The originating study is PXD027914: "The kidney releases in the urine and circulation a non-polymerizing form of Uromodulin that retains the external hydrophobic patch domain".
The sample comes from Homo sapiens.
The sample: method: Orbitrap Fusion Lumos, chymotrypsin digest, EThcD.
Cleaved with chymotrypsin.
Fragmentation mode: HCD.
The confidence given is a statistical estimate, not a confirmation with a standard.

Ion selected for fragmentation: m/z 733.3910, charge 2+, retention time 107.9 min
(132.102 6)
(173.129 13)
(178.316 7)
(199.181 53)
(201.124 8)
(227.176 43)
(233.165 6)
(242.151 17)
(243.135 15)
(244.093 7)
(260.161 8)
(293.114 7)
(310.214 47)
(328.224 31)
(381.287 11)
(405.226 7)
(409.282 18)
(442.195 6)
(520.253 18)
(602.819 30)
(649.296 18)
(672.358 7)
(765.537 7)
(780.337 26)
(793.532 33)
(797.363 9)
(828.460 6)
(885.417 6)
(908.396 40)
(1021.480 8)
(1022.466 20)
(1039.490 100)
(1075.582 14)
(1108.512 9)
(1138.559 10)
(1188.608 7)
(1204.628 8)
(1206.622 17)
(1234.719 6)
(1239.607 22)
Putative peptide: ILTVPGHLDEMQL (near certain, 99%)
Modifications: none
Formula: C65H108N16O20S
Matched intensity: 69%
Order not shown by the fragments: P5-G6, H7-E10
Fragment assignments:
m/z 132.102: y1
m/z 173.129: internal TV-CO
m/z 199.181: a2
m/z 201.124: internal TV
m/z 227.176: b2
m/z 242.151: y2-H2O
m/z 243.135: y2-NH3
m/z 260.161: y2
m/z 310.214: b3-H2O
m/z 328.224: b3
m/z 405.226: internal PGHL
m/z 409.282: b4-H2O
m/z 520.253: internal PGHLD
m/z 649.296: internal PGHLDE
m/z 885.417: y7
m/z 1021.480: y9-H2O
m/z 1022.466: y9-NH3
m/z 1039.490: y9
m/z 1075.582: b10
m/z 1138.559: y10
m/z 1188.608: b11-H2O
m/z 1206.622: b11
m/z 1239.607: y11